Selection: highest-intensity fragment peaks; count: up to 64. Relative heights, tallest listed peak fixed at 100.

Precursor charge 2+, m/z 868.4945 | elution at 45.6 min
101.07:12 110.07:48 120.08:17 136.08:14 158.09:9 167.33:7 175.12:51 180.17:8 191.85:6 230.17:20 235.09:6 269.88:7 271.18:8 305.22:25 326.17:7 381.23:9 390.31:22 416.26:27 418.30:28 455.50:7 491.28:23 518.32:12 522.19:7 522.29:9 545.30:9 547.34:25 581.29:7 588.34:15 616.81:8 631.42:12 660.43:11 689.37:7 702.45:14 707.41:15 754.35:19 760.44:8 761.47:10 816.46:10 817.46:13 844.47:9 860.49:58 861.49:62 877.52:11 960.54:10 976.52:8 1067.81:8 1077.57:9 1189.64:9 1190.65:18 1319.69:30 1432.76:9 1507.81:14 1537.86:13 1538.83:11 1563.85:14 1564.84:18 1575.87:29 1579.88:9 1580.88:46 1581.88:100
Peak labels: 175.12 is y1 +R, 416.26 is y3 +QI, 545.30 is y4 +E, 860.49 is y7 +TTL, 1189.64 is y10 +LTD, 418.30 is b1 +[TMTpro]-I, 547.34 is b2 +E, 660.43 is b3 +L, 761.47 is b4 +T, 158.09 is y1-NH3, 271.18 is y2-NH3, 390.31 is a1, 101.07 is immonium Q, 305.22 is cleaved tag, 861.49 is y7 M+1
Candidates:
1. [TMTpro]-IELTDTTLEQIR - 99%
PTMs: a TMTpro tag on the N-terminus | Molecular formula: C69[13C]7H131N17[15N]2O26 | Bond coverage: 8 of 11 | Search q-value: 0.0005 | Protein match: Transmembrane protein 132A (Tmem132a, Q922P8) | Taxon: Mus musculus

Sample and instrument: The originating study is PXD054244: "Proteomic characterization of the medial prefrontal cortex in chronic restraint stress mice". Sample origin: Mus musculus. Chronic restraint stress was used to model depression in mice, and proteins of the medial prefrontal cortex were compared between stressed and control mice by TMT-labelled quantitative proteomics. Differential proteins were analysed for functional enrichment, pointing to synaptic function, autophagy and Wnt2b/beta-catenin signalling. Conditions of this sample: material: medial prefrontal cortex. Digest: trypsin. Which instrument? Orbitrap Fusion Lumos.